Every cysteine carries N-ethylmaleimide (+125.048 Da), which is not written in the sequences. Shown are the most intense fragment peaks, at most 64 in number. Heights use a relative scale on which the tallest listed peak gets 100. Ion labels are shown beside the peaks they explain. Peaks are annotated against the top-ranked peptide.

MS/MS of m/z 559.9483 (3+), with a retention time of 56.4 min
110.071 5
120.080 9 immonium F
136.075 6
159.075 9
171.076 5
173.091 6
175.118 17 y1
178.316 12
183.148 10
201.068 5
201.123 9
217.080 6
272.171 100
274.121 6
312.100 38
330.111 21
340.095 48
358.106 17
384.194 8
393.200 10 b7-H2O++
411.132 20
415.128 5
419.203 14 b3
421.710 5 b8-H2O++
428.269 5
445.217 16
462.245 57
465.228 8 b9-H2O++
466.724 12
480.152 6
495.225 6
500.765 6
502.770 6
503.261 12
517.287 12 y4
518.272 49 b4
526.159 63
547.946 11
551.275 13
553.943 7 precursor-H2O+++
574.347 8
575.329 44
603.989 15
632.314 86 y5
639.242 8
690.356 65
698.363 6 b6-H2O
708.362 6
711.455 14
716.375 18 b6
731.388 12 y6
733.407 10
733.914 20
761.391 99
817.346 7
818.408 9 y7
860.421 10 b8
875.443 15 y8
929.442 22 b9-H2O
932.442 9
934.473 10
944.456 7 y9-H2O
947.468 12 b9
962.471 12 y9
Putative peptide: RFDVPTSGSVDGVWR
Certainty: very strong
Mods: none | Calculated mass: 1676.8271 Da | Precursor error: -2.4 ppm | Explained intensity: 28% | From protein: U3 small nucleolar RNA-associated protein 4 (FGENESH: predicted gene_1.695, A0A0K3C5A3) | Position in protein: 302-316 | Species: Rhodotorula toruloides | Neutral mass: 1676.823 Da | Order not fixed by the main ion series: R1-D3, P5-T6, G12-W14

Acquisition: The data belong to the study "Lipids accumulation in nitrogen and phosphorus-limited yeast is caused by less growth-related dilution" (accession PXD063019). The study's record names Yarrowia lipolytica and Rhodotorula toruloides. Proteolytic enzyme: trypsin. Ion dissociation was performed by HCD.